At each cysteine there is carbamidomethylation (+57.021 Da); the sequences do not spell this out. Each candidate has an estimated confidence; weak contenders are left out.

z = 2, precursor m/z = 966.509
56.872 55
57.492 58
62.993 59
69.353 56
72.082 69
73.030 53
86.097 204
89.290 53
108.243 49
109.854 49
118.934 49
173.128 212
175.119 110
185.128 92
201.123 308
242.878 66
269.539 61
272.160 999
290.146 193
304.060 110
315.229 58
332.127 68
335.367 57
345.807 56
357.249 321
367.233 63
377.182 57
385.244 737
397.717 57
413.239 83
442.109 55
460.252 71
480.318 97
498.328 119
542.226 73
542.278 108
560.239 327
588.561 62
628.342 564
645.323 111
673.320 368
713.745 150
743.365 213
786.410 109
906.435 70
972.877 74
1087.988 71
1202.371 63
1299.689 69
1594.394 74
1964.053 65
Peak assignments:
  175.12 y1
  290.15 y2
  460.25 y4
  628.34 y6
  743.37 y7
  906.44 y8
  201.12 b2
  272.16 b3
  385.24 b4
  498.33 b5
  367.23 b4-H2O
  480.32 b5-H2O
  173.13 a2
  357.25 a4
  185.13 AI internal
  413.24 AIID internal
  72.08 V immonium
  86.10 L/I immonium
Interpretation: TVAIIDGSGVLYDPAGLDR (99%)
Mods: none
Bond coverage: 10 of 18
Residues the ladder does not order: T1-V2, D6-L11, P14-A15, G16-L17

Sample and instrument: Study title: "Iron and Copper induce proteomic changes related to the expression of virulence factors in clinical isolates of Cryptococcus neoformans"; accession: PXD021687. organism=Cryptococcus neoformans VNI. Conditions of this sample: strain: clinical isolate 2807 (VNI); material: cytoplasmic protein extract of yeast cells; medium: minimal medium. Proteins were subjected to digestion with trypsin. The instrument in this experiment was Q Exactive HF.